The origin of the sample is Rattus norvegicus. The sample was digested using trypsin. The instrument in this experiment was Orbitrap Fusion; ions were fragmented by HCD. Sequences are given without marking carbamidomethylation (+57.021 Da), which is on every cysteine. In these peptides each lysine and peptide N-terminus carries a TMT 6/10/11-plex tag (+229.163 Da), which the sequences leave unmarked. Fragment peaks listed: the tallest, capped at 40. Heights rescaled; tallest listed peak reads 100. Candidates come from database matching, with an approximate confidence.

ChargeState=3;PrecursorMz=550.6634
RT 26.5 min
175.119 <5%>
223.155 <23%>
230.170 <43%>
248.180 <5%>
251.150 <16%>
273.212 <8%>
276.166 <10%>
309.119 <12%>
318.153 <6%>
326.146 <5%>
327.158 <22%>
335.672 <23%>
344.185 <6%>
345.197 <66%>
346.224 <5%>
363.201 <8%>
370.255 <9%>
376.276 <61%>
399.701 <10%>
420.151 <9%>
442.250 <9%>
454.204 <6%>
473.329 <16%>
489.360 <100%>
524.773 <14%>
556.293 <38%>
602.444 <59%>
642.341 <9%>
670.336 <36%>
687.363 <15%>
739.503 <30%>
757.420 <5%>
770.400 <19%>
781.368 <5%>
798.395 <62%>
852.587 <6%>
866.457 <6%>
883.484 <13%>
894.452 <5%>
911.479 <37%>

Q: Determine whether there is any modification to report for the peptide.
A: No modification to report.

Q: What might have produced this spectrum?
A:
  DPNNQLHIIK (confidence 99%)

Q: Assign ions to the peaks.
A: y1+ +K at 376.276 | y2+ +I at 489.360 | y3+ +I at 602.444 | y4+ +H at 739.503 | y4++ at 370.255 | y5+ +L at 852.587 | b1+ +D at 345.197 | b2+ +P at 442.250 | b3+ +N at 556.293 | b4+ +N at 670.336 | b5+ +Q at 798.395 | b6+ +L at 911.479 | b7++ +H at 524.773 | b5-NH3+ at 781.368 | b6-NH3+ at 894.452 | a4+ at 642.341 | a5+ at 770.400 | a6+ at 883.484 | int LH-CO at 223.155 | int LH at 251.150 | int PNN at 326.146 | int PNNQ at 454.204 | tag ion at 230.170